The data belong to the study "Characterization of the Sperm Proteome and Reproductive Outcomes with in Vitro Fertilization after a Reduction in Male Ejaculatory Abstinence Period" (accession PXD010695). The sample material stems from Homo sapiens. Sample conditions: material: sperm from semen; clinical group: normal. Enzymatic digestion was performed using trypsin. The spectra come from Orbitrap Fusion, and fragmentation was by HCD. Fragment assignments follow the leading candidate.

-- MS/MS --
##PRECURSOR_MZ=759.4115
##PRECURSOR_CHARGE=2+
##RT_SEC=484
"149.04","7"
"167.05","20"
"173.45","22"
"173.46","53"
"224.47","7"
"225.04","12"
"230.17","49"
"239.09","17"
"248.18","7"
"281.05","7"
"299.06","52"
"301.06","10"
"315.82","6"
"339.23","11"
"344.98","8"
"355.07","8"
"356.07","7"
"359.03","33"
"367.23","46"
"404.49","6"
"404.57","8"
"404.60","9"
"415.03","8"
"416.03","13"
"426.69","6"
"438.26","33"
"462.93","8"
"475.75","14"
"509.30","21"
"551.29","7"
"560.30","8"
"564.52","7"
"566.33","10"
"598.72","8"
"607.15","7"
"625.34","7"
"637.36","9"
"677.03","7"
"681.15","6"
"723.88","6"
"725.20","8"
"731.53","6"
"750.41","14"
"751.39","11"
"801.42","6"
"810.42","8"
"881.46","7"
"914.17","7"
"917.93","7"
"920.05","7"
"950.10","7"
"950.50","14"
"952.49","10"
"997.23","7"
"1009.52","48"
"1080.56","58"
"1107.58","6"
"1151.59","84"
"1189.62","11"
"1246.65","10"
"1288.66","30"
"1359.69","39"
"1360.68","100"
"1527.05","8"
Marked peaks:
* 230.17 = tag ion
* 339.23 = a1
* 367.23 = b1
* 438.26 = b2
* 475.75 = b9^2
* 509.30 = b3
* 551.29 = y6-NH3
* 566.33 = b4
* 625.34 = y7
* 637.36 = b5
* 750.41 = prec-H2O^2
* 810.42 = y9
* 881.46 = y10
* 950.50 = b9
* 952.49 = y11
* 1009.52 = y12
* 1080.56 = y13
* 1151.59 = y14
* 1189.62 = b12
* 1246.65 = b13
Candidates, best first:
#1 [TMT6plex]-HAAGAANAGPAAGPR - high
Mods: a TMT 6/10/11-plex tag on the N-terminus
Mass error: +1.5 ppm
Cleavages seen: 10 of 14
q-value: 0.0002
Protein: Leucine repeat adapter protein 25 (FAM89B, Q8N5H3)
Taxon: Homo sapiens
Observed mass: 1516.808 Da
Order taken from the database: N7-A8, P10-A12, P14-R15